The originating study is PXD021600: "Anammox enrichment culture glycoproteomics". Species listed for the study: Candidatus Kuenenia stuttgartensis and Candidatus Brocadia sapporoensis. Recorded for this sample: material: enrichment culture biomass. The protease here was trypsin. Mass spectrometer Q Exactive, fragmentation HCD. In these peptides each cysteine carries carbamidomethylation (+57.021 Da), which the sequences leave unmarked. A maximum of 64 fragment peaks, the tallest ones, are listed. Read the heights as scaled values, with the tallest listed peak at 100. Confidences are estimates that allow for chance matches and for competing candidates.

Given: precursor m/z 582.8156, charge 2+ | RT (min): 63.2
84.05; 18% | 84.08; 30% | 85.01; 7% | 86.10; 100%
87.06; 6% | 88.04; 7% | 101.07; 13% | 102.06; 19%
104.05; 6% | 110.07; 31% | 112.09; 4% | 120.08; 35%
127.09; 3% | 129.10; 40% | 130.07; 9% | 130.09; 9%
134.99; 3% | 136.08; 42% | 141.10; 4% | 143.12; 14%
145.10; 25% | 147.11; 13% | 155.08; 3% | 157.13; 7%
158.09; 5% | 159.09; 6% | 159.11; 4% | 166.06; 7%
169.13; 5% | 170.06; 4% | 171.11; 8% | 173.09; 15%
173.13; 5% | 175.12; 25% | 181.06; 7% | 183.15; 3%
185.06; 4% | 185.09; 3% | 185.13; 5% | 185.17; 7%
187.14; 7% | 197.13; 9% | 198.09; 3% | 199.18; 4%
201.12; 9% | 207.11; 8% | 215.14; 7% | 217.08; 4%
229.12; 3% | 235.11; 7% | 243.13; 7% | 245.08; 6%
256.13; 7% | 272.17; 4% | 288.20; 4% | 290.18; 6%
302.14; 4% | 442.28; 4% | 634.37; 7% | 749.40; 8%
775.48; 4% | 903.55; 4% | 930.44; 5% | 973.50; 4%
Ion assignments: 175.12 [y1+ +R], 288.20 [y2+ +L], 775.48 [y6+], 903.55 [y7+ +Q], 158.09 [y1-NH3+], 198.09 [b2-CH4SO+], 87.06 [a1+], 84.05 [Imm-Q-NH3], 86.10 [Imm-L/I], 101.07 [Imm-Q], 104.05 [Imm-M], 112.09 [Imm-R-NH3], 120.08 [Imm-F]
Best candidate: NM[Oxidation]QNFLLLR (0.95)
Mods: oxidation on M2
Monoisotopic mass: 1163.6121 Da
Matched intensity: 33%
Backbone bonds with an ion: 4 of 8
Observed mass: 1163.617 Da
Order not fixed by the main ion series: N1-M2, N4-L7